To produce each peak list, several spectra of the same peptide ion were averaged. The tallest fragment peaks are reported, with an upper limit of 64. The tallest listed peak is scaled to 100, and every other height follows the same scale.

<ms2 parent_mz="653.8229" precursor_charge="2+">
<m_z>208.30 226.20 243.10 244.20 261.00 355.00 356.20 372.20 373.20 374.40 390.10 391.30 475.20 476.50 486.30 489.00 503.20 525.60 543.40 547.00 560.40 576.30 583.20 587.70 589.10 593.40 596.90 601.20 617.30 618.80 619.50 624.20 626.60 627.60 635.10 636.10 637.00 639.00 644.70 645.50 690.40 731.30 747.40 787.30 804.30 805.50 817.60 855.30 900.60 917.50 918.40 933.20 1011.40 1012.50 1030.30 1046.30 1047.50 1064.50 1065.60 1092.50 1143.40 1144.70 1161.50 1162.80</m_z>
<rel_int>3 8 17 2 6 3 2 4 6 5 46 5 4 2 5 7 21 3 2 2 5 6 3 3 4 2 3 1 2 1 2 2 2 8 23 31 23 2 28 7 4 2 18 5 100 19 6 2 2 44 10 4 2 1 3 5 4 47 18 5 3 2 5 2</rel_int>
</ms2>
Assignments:
y2: 261.00
y5: 576.30
y6: 690.40
y7: 747.40
y8: 804.30
y9: 917.50
y10: 1064.50
y11++: 596.90
b2: 243.10
b3: 390.10
b4: 503.20
b5: 560.40
b6: 617.30
b7: 731.30
b9: 933.20
y8-NH3: 787.30
b2-NH3: 226.20
b3-H2O: 372.20
b3-NH3: 373.20
b4-NH3: 486.30
b5-NH3: 543.40
b11-NH3: 1143.40
a4: 475.20
precursor-H2O++: 644.70
b3 13C: 391.30
y9 13C: 918.40
y10 13C: 1065.60
Rank 1: NQFIGGNSDLNK, near certain, 99%
Molecular formula: C55H87N17O20
Intensity explained: 68%
Bond coverage: 9 of 11
Protein match: Glutaredoxin-2 (grx2, Q9UTI2)
Stretches of unproven order: S8-D9, N11-K12

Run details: Sample organism: Schizosaccharomyces pombe. The fragmentation method was CID. Fragment masses are of low resolution, good to about 0.5 m/z.